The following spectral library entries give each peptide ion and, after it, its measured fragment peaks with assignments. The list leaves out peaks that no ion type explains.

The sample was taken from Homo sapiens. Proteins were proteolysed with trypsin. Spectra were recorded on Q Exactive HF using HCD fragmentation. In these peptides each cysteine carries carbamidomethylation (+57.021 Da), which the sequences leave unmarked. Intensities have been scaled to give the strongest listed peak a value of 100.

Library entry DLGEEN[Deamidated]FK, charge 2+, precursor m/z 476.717
120.081 (5%) "imm(F)";
129.102 (7%) "y1-H2O+";
130.086 (3%) "y1-NH3+";
147.113 (8%) "y1+";
159.077 (2%) "int GE-CO";
187.071 (5%) "int GE";
201.123 (100%) "a2+";
211.107 (1%) "b2-H2O+";
229.118 (8%) "b2+";
276.170 (4%) "y2-H2O+";
286.140 (2%) "b3+";
294.181 (51%) "y2+";
316.113 (2%) "int GEE";
391.198 (1%) "y3-H2O+";
409.208 (9%) "y3+";
520.241 (3%) "y4-H2O+";
538.251 (5%) "y4+";
667.289 (1%) "y5+";
706.302 (3%) "y6-H2O+";
724.315 (20%) "y6+"
Reliability: very strong

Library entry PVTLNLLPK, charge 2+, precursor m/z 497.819
129.102 (70%) "y1-H2O+";
130.086 (7%) "y1-NH3+";
147.113 (15%) "y1+";
169.134 (100%) "a2+";
197.128 (21%) "b2+";
226.155 (18%) "y2-H2O+";
244.166 (70%) "y2+";
280.165 (7%) "b3-H2O+";
298.176 (13%) "b3+";
311.172 (3%) "int TLN-H2O";
329.182 (30%) "int TLN";
341.218 (14%) "int LNL";
357.248 (14%) "y3+";
393.251 (4%) "b4-H2O+";
411.261 (3%) "b4+";
442.266 (25%) "int TLNL";
507.291 (4%) "b5-H2O+";
508.281 (4%) "b5-NH3+";
525.303 (8%) "b5+";
584.378 (3%) "y5+";
610.393 (3%) "a6+";
638.385 (7%) "b6+";
697.455 (3%) "y6+";
798.506 (25%) "y7+";
897.576 (8%) "y8+"
Reliability: very strong

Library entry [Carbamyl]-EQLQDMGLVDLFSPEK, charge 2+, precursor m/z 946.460
120.081 (40%) "imm(F)";
129.103 (41%) "y1-H2O+";
145.061 (9%) "a1+";
147.113 (15%) "y1+";
173.056 (36%) "b1+";
187.108 (67%) "int VD-CO";
199.108 (7%) "int PE-CO";
201.124 (6%) "int DL-CO";
214.156 (10%) "int QL-CO";
215.103 (16%) "int VD";
227.102 (13%) "int PE";
229.119 (8%) "int DL";
242.150 (15%) "int QL";
244.093 (8%) "int QD";
258.144 (7%) "y2-H2O+";
273.119 (6%) "a2+";
276.156 (5%) "y2+";
283.104 (11%) "b2-H2O+";
284.088 (7%) "b2-NH3+";
301.114 (100%) "b2+";
357.175 (12%) "int LQD";
370.211 (8%) "int QLQ";
373.209 (62%) "y3+";
386.203 (8%) "a3+";
414.198 (39%) "b3+";
460.241 (58%) "y4+";
485.236 (15%) "int QLQD";
542.259 (7%) "b4+";
607.311 (17%) "y5+";
657.283 (22%) "b5+";
720.396 (20%) "y6+";
835.421 (39%) "y7+";
851.422 (6%) "y15-H2O++";
934.492 (27%) "y8+";
1047.572 (12%) "y9+";
1104.596 (62%) "y10+";
1235.637 (28%) "y11+";
1350.667 (42%) "y12+";
1461.704 (18%) "y13-NH3+";
1478.725 (20%) "y13+";
1591.824 (9%) "y14+"
Reliability: strong

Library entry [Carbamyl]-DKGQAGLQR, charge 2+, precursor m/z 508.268
129.114 (2%) "imm(R)";
131.045 (2%) "a1+";
158.093 (2%) "y1-NH3+";
175.119 (20%) "y1+";
186.088 (2%) "int GQ";
269.125 (4%) "b2-H2O+";
270.108 (3%) "b2-NH3+";
286.151 (5%) "y2-NH3+";
287.134 (3%) "b2+";
303.177 (5%) "y2+";
314.182 (2%) "int KGQ";
326.146 (6%) "b3-H2O+";
327.129 (2%) "b3-NH3+";
344.156 (5%) "b3+";
399.235 (2%) "y3-NH3+";
416.261 (3%) "y3+";
420.737 (4%) "y8-NH3++";
429.253 (30%) "y8++";
472.215 (2%) "b4+";
473.284 (24%) "y4+";
499.262 (2%) "precursor-H2O++";
499.755 (15%) "precursor-NH3++";
544.321 (40%) "y5+";
655.354 (7%) "y6-NH3+";
672.380 (20%) "y6+";
712.375 (9%) "y7-NH3+";
729.401 (100%) "y7+";
857.492 (2%) "y8+"
Reliability: strong